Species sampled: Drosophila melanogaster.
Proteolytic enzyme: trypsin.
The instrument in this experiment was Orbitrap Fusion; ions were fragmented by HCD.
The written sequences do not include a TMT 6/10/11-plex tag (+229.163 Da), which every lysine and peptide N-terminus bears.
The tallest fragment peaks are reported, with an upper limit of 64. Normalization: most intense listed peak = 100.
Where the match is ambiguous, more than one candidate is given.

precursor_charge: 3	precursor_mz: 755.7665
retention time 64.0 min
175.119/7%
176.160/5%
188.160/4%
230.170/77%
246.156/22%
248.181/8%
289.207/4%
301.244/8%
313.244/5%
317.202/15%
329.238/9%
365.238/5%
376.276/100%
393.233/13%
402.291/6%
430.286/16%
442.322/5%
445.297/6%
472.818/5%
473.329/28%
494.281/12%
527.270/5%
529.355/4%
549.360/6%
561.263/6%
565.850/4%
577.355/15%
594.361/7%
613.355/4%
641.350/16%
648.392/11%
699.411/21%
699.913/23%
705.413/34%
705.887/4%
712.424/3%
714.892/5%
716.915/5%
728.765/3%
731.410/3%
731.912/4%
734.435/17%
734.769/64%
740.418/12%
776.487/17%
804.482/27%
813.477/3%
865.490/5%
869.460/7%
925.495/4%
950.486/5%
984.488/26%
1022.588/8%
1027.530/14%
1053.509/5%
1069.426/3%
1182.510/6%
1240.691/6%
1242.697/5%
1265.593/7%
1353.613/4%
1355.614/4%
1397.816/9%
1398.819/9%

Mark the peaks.
- y1 +K, 376.276
- y2 +P, 473.329
- y4^2 +NK, 472.818
- y6^2 +GE, 565.850
- y9^2 +PSM[Oxidation], 731.410
- b1 +S, 317.202
- b2 +L, 430.286
- b3 +F, 577.355
- b4 +A, 648.392
- b5 +G, 705.413
- b6 +V, 804.482
- y9-CH4SO, 1397.816
- y9-CH4SO^2, 699.411
- a1, 289.207
- a2, 402.291
- a3, 549.360
- a6, 776.487
- p-CH4SO^3, 734.435
- whole tag, 230.170
- y9-CH4SO^2 isotope, 699.913
- y9^2 isotope, 731.912
- y9-CH4SO isotope, 1398.819

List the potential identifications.
SLFAGVPSM[Oxidation]GENKPK
ID confidence: high

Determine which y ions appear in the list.
y1, y2, y4, y6 and y9.

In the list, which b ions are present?
b1, b2, b3, b4, b5 and b6.